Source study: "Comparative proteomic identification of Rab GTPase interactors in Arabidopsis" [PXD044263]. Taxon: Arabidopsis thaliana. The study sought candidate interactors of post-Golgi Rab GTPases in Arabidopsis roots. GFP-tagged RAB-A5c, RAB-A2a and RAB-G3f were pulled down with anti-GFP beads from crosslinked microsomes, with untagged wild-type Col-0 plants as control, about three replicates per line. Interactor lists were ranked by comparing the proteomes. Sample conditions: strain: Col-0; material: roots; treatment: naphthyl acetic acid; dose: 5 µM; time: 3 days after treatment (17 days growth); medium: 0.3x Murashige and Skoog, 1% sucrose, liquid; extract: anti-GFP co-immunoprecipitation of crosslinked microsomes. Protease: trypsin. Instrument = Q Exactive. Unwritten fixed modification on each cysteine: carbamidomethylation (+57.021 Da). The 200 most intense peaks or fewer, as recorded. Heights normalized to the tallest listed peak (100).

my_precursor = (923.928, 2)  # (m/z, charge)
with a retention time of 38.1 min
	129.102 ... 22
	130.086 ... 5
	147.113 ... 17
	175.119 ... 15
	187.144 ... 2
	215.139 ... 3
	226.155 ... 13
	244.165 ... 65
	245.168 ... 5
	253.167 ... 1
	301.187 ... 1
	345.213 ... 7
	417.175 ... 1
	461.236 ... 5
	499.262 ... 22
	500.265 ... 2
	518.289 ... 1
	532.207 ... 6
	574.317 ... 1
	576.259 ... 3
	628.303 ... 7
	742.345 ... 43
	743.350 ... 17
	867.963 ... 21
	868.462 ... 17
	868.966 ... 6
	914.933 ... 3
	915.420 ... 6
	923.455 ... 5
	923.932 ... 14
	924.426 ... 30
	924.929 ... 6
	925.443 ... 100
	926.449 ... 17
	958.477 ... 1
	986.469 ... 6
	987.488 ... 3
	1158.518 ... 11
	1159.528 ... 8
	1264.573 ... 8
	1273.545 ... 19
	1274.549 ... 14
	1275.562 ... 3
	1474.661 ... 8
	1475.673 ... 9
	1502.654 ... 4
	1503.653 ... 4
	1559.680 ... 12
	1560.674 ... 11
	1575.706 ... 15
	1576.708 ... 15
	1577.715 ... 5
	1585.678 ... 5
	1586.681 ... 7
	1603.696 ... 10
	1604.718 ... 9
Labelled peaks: 147.11 -> y1, 244.17 -> y2, 345.21 -> y3, 574.32 -> y6, 499.26 -> b5, 628.30 -> b6, 742.35 -> b7, 986.47 -> b9, 1158.52 -> b11, 1273.55 -> b12, 1502.65 -> b15, 1603.70 -> b16, 129.10 -> y1-H2O, 130.09 -> y1-NH3, 226.16 -> y2-H2O, 253.17 -> b2-NH3, 1585.68 -> b16-H2O, 1586.68 -> b16-NH3, 958.48 -> a9, 1474.66 -> a15, 1575.71 -> a16, 914.93 -> parent-H2O++, 915.42 -> parent-NH3++, 923.93 -> parent++, 417.18 -> int(PFGD), 532.21 -> int(PFGDD), 245.17 -> y2 13C, 500.27 -> b5 13C, 743.35 -> b7 13C, 924.43 -> parent++ 13C, 924.93 -> parent++ 13C2, 1159.53 -> b11 13C, 1274.55 -> b12 13C, 1275.56 -> b12 13C2, 1475.67 -> a15 13C, 1503.65 -> b15 13C, 1576.71 -> a16 13C, 1577.72 -> a16 13C2
ID: LRGGDENPFGDDASATPK [confident]
Cleavages seen: 9 of 17
Neutral mass: 1845.841 Da
Order taken from the database: L1-D5, P8-F9, G10-D11, A13-A15